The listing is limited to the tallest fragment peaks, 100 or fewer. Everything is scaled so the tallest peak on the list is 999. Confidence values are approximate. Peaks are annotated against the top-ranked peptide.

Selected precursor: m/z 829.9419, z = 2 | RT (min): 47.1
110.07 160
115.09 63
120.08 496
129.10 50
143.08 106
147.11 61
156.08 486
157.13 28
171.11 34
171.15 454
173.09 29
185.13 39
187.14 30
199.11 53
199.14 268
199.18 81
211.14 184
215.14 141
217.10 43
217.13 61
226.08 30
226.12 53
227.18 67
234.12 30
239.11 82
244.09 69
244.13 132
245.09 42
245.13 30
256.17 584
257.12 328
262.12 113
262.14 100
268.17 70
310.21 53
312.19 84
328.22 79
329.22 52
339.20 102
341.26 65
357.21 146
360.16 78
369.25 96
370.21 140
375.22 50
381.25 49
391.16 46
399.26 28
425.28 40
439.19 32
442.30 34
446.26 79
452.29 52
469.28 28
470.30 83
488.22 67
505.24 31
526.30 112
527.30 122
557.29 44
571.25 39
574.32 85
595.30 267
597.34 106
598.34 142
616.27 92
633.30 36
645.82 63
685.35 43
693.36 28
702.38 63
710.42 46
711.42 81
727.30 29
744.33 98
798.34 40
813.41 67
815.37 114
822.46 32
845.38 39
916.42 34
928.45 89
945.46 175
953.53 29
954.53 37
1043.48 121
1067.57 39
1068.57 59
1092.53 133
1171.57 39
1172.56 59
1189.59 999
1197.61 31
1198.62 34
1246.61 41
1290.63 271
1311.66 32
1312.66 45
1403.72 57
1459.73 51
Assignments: 147.11 is y1; 262.14 is y2; 375.22 is y3; 446.26 is y4; 574.32 is y5; 702.38 is y6; 945.46 is y8; 1092.53 is y9; 1189.59 is y10; 595.30 is y10 2+; 1290.63 is y11; 645.82 is y11 2+; 1403.72 is y12; 143.08 is b2; 256.17 is b3; 369.25 is b4; 470.30 is b5; 129.10 is y1-H2O; 244.13 is y2-H2O; 357.21 is y3-H2O; 557.29 is y5-NH3; 685.35 is y6-NH3; 813.41 is y7-NH3; 1171.57 is y10-H2O; 1172.56 is y10-NH3; 693.36 is y12-H2O 2+; 452.29 is b5-H2O; 115.09 is a2; 341.26 is a4; 442.30 is a5; 157.13 is AL-CO internal; 171.11 is TP-CO internal; 185.13 is AL internal; 187.14 is LT-CO internal; 199.11 is TP internal; 199.18 is LL-CO internal; 215.14 is LT internal; 217.13 is PF-CO internal; 227.18 is LL internal; 244.09 is DQ internal; 245.13 is PF internal; 257.12 is QQ internal; 310.21 is LLT-H2O internal; 312.19 is LTP internal; 328.22 is LLT internal; 360.16 is PFD internal; 391.16 is FDQ internal; 399.26 is ALLT internal; 425.28 is LLTP internal; 488.22 is PFDQ internal; 616.27 is PFDQQ internal; 744.33 is PFDQQQ internal; 120.08 is imm. F
Best hit: AALLTPFDQQQALDK (0.99)
PTMs: none
Chemical formula: C74H119N19O24
Calculated mass: 1657.8675 Da
Precursor mass error: +1.0 ppm
Cleavages seen: 12 of 14
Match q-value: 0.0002
Termini: one end was not made by the enzyme

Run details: The digest was prepared with trypsin. Precursors were fragmented using HCD.